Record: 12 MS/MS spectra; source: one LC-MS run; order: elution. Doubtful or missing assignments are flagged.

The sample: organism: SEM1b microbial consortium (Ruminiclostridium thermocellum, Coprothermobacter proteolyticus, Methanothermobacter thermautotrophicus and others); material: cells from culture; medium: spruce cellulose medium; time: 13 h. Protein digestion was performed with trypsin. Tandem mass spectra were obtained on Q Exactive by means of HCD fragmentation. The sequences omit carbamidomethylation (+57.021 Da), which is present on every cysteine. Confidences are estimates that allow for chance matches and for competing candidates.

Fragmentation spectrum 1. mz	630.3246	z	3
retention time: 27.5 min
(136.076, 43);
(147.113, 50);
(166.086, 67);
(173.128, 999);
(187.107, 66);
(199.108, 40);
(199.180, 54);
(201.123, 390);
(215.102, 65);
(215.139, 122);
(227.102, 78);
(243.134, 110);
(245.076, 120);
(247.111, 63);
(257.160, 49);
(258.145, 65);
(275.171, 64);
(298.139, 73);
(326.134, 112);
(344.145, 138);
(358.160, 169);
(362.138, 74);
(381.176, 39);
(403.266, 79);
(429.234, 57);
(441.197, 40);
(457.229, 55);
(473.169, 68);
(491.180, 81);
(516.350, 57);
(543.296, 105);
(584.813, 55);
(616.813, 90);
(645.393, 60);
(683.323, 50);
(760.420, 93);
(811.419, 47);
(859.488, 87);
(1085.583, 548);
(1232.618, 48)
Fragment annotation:
m/z 147.11: y(1) +K
m/z 275.17: y(2) +Q
m/z 403.27: y(3) +K
m/z 516.35: y(4) +L
m/z 645.39: y(5) +E
m/z 760.42: y(6) +D
m/z 859.49: y(7) +V
m/z 1085.58: y(9) +PQ[Deamidated]
m/z 543.30: y(9)++
m/z 1232.62: y(10) +M[Oxidation]
m/z 616.81: y(10)++
m/z 201.12: b(2) +SL
m/z 257.16: y(2)-H2O
m/z 258.15: y(2)-NH3
m/z 584.81: y(10)-CH4SO++
m/z 173.13: a(2)
m/z 187.11: internal DV-CO
m/z 199.11: internal PQ[Deamidated]-CO
m/z 215.10: internal DV
m/z 215.14: internal IE-CO
m/z 227.10: internal PQ[Deamidated]
m/z 243.13: internal IE
m/z 245.08: internal ED
m/z 247.11: internal VM[Oxidation]
m/z 326.13: internal EDV-H2O
m/z 344.15: internal EDV
m/z 358.16: internal IED
m/z 362.14: internal DVM[Oxidation]
m/z 441.20: internal PQ[Deamidated]VD
m/z 457.23: internal IEDV
m/z 491.18: internal EDVM[Oxidation]
m/z 683.32: internal PQ[Deamidated]VDEL
Rank 1: SLIEDVM[Oxidation]PQ[Deamidated]VDELKQK
Confidence in the match: fairly confident
Formula: C81H137N19O30S
Theoretical neutral mass: 1887.9499 Da
Bond coverage: 10 of 15
Taxon: Coprothermobacter proteolyticus
Observed mass: 1887.952 Da

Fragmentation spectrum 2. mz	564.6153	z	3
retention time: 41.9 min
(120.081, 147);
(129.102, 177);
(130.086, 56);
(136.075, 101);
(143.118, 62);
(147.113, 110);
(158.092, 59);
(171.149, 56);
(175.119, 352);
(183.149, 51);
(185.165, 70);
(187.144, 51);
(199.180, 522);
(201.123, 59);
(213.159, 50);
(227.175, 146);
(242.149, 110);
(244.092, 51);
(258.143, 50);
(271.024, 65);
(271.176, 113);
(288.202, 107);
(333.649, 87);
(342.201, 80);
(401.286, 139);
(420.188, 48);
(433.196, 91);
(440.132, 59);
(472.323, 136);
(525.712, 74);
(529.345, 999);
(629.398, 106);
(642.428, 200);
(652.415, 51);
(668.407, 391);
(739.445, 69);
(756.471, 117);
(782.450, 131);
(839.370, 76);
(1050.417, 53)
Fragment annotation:
m/z 175.12: y(1) +R
m/z 288.20: y(2) +L
m/z 401.29: y(3) +L
m/z 472.32: y(4) +A
m/z 529.35: y(5) +G
m/z 642.43: y(6) +I
m/z 756.47: y(7) +N
m/z 227.18: b(2) +LL
m/z 158.09: y(1)-NH3
m/z 271.18: y(2)-NH3
m/z 739.45: y(7)-NH3
m/z 199.18: a(2)
m/z 242.15: internal AVA
m/z 244.09: internal AGD
Rank 1: LLDQAVAGDNIGALLR with an iron(III) ion in place of three protons (+52.911 Da) (unlocalised)
Confidence in the match: fairly confident
Taxon: Acetivibrio thermocellus
Observed mass: 1690.824 Da

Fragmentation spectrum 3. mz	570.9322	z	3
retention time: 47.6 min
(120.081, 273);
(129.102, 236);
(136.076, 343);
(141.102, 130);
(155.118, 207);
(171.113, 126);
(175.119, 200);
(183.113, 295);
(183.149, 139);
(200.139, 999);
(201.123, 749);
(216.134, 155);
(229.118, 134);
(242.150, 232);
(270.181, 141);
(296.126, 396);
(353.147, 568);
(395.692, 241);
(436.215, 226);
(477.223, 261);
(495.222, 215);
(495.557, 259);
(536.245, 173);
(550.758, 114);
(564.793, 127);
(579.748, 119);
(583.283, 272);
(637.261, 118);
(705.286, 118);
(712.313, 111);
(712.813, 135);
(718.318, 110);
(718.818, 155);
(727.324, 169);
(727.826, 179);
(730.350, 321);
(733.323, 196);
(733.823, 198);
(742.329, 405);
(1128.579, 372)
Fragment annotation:
m/z 175.12: y(1) +R
m/z 436.22: y(4) +SSS
m/z 583.28: y(5) +F
m/z 730.35: y(6) +F
m/z 637.26: y(10)++
m/z 742.33: y(12)++ +PI
m/z 495.22: y(12)+++
m/z 705.29: b(6)
m/z 733.32: y(12)-H2O++
m/z 733.82: y(12)-NH3++
m/z 200.14: a(2)
m/z 120.08: F immonium
m/z 136.08: Y immonium
m/z 495.56: y(12)+++ 13C
Rank 1: NLPIDNIYFFSSSR with a calcium ion in place of two protons (+37.947 Da) (unlocalised)
Confidence in the match: fairly confident
Taxon: Acetivibrio thermocellus
Observed mass: 1709.775 Da

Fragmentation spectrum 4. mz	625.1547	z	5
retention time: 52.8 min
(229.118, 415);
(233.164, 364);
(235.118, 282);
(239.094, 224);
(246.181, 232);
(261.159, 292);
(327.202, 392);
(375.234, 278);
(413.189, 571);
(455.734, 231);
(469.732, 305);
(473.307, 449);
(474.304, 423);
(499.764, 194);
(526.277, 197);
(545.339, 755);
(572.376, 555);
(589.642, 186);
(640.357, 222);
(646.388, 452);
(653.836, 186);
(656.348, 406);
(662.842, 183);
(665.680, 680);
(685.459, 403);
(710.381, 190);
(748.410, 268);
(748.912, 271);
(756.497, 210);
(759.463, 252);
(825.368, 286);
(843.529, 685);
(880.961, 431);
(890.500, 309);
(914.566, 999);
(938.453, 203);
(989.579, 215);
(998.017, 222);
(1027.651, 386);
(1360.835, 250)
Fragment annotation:
m/z 246.18: y(2) +VK
m/z 473.31: y(4) +NL
m/z 572.38: y(5) +V
m/z 685.46: y(6) +L
m/z 756.50: y(7) +A
m/z 843.53: y(8) +S
m/z 914.57: y(9) +A
m/z 1027.65: y(10) +I
m/z 1360.84: y(13) +PHV
m/z 229.12: b(2) +LD
m/z 825.37: b(7)
m/z 413.19: b(7)++
m/z 938.45: b(8) +I
m/z 469.73: b(8)++
m/z 526.28: b(9)++ +I
m/z 662.84: b(12)++ +TAT
m/z 880.96: b(16)++
m/z 998.02: b(18)++ +PH
m/z 665.68: b(18)+++
m/z 653.84: b(12)-H2O++
m/z 710.38: b(13)-H2O++
m/z 235.12: internal PH
m/z 327.20: internal LVN
Rank 1: LDSKEHDIITATISHVPHVIASALVNLVK selected as M+1
Confidence in the match: confident
Formula: C140H234N38O42
Theoretical neutral mass: 3119.7343 Da
Bond coverage: 15 of 28
Taxon: Acetivibrio thermocellus
Observed mass: 3120.737 Da (M+1 peak)

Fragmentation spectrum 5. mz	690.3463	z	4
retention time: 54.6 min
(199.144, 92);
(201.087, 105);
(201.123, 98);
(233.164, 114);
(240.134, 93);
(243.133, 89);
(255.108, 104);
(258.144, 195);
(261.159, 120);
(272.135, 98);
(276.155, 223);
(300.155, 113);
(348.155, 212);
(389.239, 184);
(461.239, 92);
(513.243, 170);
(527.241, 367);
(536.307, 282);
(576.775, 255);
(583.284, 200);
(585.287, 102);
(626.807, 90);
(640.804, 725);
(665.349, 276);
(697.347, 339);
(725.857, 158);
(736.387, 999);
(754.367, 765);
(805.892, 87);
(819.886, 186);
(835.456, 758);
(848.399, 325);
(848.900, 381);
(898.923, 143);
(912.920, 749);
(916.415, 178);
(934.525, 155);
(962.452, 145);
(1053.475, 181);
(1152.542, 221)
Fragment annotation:
m/z 276.16: y(2) +EK
m/z 389.24: y(3) +L
m/z 536.31: y(4) +F
m/z 665.35: y(5) +Q[Deamidated]
m/z 736.39: y(6) +A
m/z 835.46: y(7) +V
m/z 934.53: y(8) +V
m/z 272.14: b(2) +DR
m/z 583.28: b(5) +PVD
m/z 916.42: b(8) +EFG
m/z 1053.48: b(9) +H
m/z 527.24: b(9)++
m/z 1152.54: b(10) +V
m/z 576.78: b(10)++
m/z 640.80: b(11)++ +Q
m/z 697.35: b(12)++ +L
m/z 725.86: b(13)++ +G
m/z 754.37: b(14)++ +G
m/z 819.89: b(15)++ +M
m/z 848.40: b(16)++ +G
m/z 912.92: b(17)++ +E
m/z 962.45: b(18)++ +V
m/z 258.14: y(2)-H2O
m/z 255.11: b(2)-NH3
m/z 348.16: b(6)-NH3++
m/z 199.14: internal VV
m/z 201.09: internal AQ[Deamidated]
m/z 233.16: internal FL-CO
m/z 243.13: internal LE
m/z 261.16: internal FL
m/z 300.16: internal VAQ[Deamidated]
m/z 461.24: internal AQ[Deamidated]FL
m/z 848.90: b(16)++ 13C
Rank 1: DRPVDEFGHVQLGGMGEVVAQ[Deamidated]FLEK
Confidence in the match: confident
Formula: C122H188N32O39S
Theoretical neutral mass: 2757.3432 Da
Bond coverage: 18 of 24
Taxon: Coprothermobacter proteolyticus
Observed mass: 2757.356 Da

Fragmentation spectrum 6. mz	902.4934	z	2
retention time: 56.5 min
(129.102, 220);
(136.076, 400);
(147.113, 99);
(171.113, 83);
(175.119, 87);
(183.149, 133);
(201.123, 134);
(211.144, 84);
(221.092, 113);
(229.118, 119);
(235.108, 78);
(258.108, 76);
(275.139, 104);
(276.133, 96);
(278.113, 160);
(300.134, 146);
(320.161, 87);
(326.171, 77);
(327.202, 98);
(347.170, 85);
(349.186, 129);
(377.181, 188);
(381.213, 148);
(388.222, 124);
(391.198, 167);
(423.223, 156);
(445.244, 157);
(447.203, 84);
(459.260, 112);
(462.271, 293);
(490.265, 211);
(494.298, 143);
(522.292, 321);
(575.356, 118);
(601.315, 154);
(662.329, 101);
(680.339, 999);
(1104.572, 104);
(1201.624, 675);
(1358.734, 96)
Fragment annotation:
m/z 147.11: y(1) +K
m/z 381.21: y(3) +FS
m/z 680.34: y(5) +PW[Oxidation]
m/z 1104.57: y(9)
m/z 1201.62: y(10) +P
m/z 601.32: y(10)++
m/z 171.11: b(2) +LG
m/z 391.20: b(4) +YG
m/z 490.27: b(5) +V
m/z 129.10: y(1)-H2O
m/z 662.33: y(5)-H2O
m/z 462.27: a(5)
m/z 183.15: internal LP-CO
m/z 201.12: internal DL-CO
m/z 211.14: internal LP
m/z 221.09: internal GY
m/z 229.12: internal DL
m/z 235.11: internal FS
m/z 278.11: internal GYG
m/z 300.13: internal PW[Oxidation]
m/z 320.16: internal YGV
m/z 326.17: internal PDL
m/z 377.18: internal GYGV
m/z 423.22: internal LPPD
m/z 447.20: internal PW[Oxidation]F
m/z 522.29: internal PPDLV
m/z 136.08: Y immonium
Rank 1: LGYGVLPPDLVPW[Oxidation]FSK
Confidence in the match: leaning
Other possibilities: LGYGVLPPDLVP[Oxidation]WFSK (doubtful)
The fragments leave the site open.
Observed mass: 1802.972 Da

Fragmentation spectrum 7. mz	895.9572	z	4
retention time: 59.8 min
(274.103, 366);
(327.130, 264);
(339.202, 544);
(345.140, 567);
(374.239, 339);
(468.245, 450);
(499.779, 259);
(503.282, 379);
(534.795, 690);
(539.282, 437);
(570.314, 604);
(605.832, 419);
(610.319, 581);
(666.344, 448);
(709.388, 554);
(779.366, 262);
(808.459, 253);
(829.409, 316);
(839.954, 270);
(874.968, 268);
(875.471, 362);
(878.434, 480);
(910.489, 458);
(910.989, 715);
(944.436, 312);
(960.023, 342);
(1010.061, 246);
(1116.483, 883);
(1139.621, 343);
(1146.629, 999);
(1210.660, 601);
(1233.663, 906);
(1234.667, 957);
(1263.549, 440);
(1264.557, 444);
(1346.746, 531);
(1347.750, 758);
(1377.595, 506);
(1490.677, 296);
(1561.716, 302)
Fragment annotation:
m/z 374.24: y(3) +NLK
m/z 503.28: y(4) +E
m/z 666.34: y(5) +Y
m/z 829.41: y(6) +Y
m/z 944.44: y(7) +D
m/z 1116.48: y(9) +GD
m/z 1263.55: y(10) +F
m/z 1377.60: y(11) +N
m/z 1490.68: y(12) +L
m/z 1561.72: y(13) +A
m/z 534.80: b(10)++
m/z 1139.62: b(11) +A
m/z 570.31: b(11)++
m/z 1210.66: b(12) +A
m/z 605.83: b(12)++
m/z 874.97: b(17)++
m/z 910.49: b(18)++ +A
m/z 960.02: b(19)++ +V
m/z 339.20: internal PLQ
m/z 468.25: internal PLQE
m/z 539.28: internal PLQEA
m/z 610.32: internal PLQEAA
m/z 875.47: b(17)++ 13C
m/z 910.99: b(18)++ 13C
m/z 1264.56: y(10) 13C
Rank 1: KVHDFLTVGAAAPLQEAAVVALNFGDDYYENLK selected as M+2
Confidence in the match: fairly confident
Other possibilities: KVHDFLTVGAAAPLQ[Deamidated]EAAVVALNFGDDYYENLK selected as M+1 (doubtful)
A deamidated peptide is hard to tell from a heavier isotope of the unmodified one.
Formula: C164H248N40O50
Theoretical neutral mass: 3577.8093 Da
Bond coverage: 16 of 32
Taxon: Acetivibrio thermocellus
Observed mass: 3579.800 Da (M+2 peak)

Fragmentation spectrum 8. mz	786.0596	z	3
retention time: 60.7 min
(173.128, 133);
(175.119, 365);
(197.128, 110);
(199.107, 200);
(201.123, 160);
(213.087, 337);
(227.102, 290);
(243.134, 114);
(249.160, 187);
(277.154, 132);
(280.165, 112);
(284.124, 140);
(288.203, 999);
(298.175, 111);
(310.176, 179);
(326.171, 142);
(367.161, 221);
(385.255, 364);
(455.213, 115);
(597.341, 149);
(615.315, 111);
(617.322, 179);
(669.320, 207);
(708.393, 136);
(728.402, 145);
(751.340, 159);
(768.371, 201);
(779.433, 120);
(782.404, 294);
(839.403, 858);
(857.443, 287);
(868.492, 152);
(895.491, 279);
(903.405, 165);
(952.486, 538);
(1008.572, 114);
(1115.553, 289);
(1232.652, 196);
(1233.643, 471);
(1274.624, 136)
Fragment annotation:
m/z 175.12: y(1) +R
m/z 288.20: y(2) +I
m/z 768.37: y(5) +W[Dioxidation]FD
m/z 839.40: y(6) +A
m/z 952.49: y(7) +L
m/z 1115.55: y(8) +Y
m/z 615.32: b(6)
m/z 728.40: b(7) +I
m/z 857.44: b(8) +E
m/z 751.34: y(5)-NH3
m/z 173.13: internal TV-CO
m/z 199.11: internal PT
m/z 201.12: internal TV
m/z 227.10: internal EP
m/z 243.13: internal IE
m/z 249.16: internal YL-CO
m/z 277.15: internal YL
m/z 280.17: internal PTV-H2O
m/z 284.12: internal PEG
m/z 298.18: internal PTV
Rank 1: MPTVSVIEPEGTYLAW[Dioxidation]FDIR
Confidence in the match: tentative
Observed mass: 2355.157 Da

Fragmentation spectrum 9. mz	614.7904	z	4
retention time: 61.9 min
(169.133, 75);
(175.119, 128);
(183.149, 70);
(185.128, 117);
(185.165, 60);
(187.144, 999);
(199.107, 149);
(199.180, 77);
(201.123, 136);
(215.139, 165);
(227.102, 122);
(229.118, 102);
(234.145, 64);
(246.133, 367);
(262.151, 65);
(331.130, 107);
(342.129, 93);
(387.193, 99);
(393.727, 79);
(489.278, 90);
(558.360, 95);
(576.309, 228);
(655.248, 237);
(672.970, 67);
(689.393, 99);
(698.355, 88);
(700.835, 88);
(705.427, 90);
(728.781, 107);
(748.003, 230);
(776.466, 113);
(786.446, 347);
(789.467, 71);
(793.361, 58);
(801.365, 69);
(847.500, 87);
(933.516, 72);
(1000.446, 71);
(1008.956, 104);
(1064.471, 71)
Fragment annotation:
m/z 175.12: y(1) +R
m/z 262.15: y(2) +S
m/z 489.28: y(4) +NL
m/z 576.31: y(5) +S
m/z 689.39: y(6) +L
m/z 786.45: y(7) +P
m/z 393.73: y(7)++
m/z 933.52: y(8) +F
m/z 801.37: y(13)++
m/z 215.14: b(2) +TI
m/z 1064.47: y(18)-NH3++
m/z 187.14: a(2)
m/z 199.11: internal PE-CO
m/z 201.12: internal LS
m/z 227.10: internal PE
m/z 342.13: internal PED
Rank 1: TIPEDEAVSDWIEFPLSNLSR, carrying a potassium ion in place of a proton (+37.956 Da) at an undetermined site
Confidence in the match: tentative
Observed mass: 2455.132 Da

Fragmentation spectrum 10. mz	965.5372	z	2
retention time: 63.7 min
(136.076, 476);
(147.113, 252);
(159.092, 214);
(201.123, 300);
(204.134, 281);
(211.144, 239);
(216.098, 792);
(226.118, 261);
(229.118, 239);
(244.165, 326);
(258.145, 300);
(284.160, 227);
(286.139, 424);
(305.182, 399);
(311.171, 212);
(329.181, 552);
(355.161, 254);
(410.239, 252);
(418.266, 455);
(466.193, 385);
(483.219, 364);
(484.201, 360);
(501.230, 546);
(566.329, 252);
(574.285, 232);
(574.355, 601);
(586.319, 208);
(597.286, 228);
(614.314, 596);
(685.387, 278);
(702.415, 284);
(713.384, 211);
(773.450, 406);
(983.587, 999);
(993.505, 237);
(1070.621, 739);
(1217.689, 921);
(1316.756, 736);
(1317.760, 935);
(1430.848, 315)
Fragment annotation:
m/z 147.11: y(1) +K
m/z 204.13: y(2) +G
m/z 305.18: y(3) +T
m/z 418.27: y(4) +L
m/z 574.36: y(6) +GV
m/z 702.42: y(7) +Q
m/z 773.45: y(8) +A
m/z 983.59: y(10) +PL
m/z 1070.62: y(11) +S
m/z 1217.69: y(12) +F
m/z 1316.76: y(13) +V
m/z 286.14: b(3) +N[Deamidated]GI
m/z 501.23: b(5) +SQ
m/z 614.31: b(6) +I
m/z 713.38: b(7) +V
m/z 685.39: y(7)-NH3
m/z 355.16: b(4)-H2O
m/z 483.22: b(5)-H2O
m/z 484.20: b(5)-NH3
m/z 597.29: b(6)-NH3
m/z 258.15: a(3)
m/z 586.32: a(6)
m/z 201.12: internal IS
m/z 211.14: internal PL
m/z 216.10: internal SQ
m/z 311.17: internal ISQ-H2O
m/z 329.18: internal ISQ
m/z 410.24: internal PLAQ
m/z 566.33: internal PLAQGV
m/z 1317.76: y(13) 13C
Rank 1: N[Deamidated]GISQIVFSPLAQGVLTGK
Confidence in the match: confident
Formula: C87H144N22O27
Theoretical neutral mass: 1929.0571 Da
Bond coverage: 13 of 18
Taxon: Acetivibrio thermocellus
Observed mass: 1929.060 Da

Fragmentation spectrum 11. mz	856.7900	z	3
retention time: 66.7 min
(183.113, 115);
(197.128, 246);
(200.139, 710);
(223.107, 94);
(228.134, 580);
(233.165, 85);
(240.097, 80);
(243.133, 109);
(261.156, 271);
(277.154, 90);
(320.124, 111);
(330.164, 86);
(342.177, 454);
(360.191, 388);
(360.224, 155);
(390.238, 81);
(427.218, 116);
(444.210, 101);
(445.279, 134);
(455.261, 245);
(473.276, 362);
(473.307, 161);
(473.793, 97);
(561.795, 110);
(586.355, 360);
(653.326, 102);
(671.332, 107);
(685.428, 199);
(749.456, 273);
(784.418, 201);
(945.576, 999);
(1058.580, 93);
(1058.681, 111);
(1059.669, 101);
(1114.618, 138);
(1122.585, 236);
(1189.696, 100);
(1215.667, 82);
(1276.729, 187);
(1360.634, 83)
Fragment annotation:
m/z 261.16: y(2) +NK
m/z 360.22: y(3) +V
m/z 473.31: y(4) +L
m/z 749.46: y(6) +YL
m/z 945.58: y(8) +PV
m/z 1189.70: y(10) +ML
m/z 1276.73: y(11) +S
m/z 228.13: b(2) +NI
m/z 342.18: b(3) +N
m/z 455.26: b(4) +I
m/z 671.33: b(6) +SE
m/z 784.42: b(7) +I
m/z 653.33: b(6)-H2O
m/z 1360.63: b(12)-H2O
m/z 200.14: a(2)
m/z 197.13: internal PV
m/z 243.13: internal EI
m/z 277.15: internal YL
m/z 330.16: internal ISE
m/z 360.19: internal PVY
m/z 390.24: internal YLL
m/z 444.21: internal NISE
m/z 473.28: internal LPVY
m/z 586.36: internal PVYLL
m/z 685.43: internal PVYLLV
Rank 1: NINISEIEQSYSMLPVYLLVNK selected as M+1
Confidence in the match: confident
Formula: C116H187N27O36S
Theoretical neutral mass: 2566.3353 Da
Bond coverage: 12 of 21
Taxon: Acetivibrio thermocellus
Observed mass: 2567.348 Da (M+1 peak)

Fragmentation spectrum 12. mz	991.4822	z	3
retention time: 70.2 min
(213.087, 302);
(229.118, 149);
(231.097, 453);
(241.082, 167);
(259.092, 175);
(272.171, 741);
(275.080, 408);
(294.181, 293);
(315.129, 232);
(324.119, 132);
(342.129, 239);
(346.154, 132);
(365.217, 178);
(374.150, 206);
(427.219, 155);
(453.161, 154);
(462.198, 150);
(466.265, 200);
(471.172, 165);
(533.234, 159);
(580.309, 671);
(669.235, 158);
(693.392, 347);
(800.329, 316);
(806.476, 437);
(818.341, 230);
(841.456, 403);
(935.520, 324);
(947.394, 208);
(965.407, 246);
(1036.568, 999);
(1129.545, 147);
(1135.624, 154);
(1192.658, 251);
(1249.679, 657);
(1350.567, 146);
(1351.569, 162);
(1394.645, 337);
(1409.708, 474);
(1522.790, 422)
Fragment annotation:
m/z 294.18: y(2) +FK
m/z 365.22: y(3) +A
m/z 466.27: y(4) +T
m/z 580.31: y(5) +N
m/z 693.39: y(6) +I
m/z 806.48: y(7) +L
m/z 935.52: y(8) +E
m/z 1036.57: y(9) +T
m/z 1135.62: y(10) +V
m/z 1192.66: y(11) +G
m/z 1249.68: y(12) +G
m/z 1409.71: y(13) +C
m/z 1522.79: y(14) +L
m/z 259.09: b(2) +EE
m/z 818.34: b(7)
m/z 965.41: b(8) +F
m/z 1350.57: b(12)
m/z 241.08: b(2)-H2O
m/z 342.13: b(3)-H2O
m/z 471.17: b(4)-H2O
m/z 800.33: b(7)-H2O
m/z 947.39: b(8)-H2O
m/z 231.10: a(2)
m/z 229.12: internal DL
m/z 275.08: internal CGG
m/z 315.13: internal GEQ
m/z 374.15: internal CGGV
m/z 462.20: internal FGEQ
m/z 1351.57: b(12) 13C
Rank 1: EETETDLFGEQAVLCGGVTELINTAFK selected as M+1
Confidence in the match: confident
Formula: C129H203N31O47S
Theoretical neutral mass: 2970.4168 Da
Bond coverage: 17 of 26
Taxon: Methanothermobacter thermautotrophicus
Observed mass: 2971.425 Da (M+1 peak)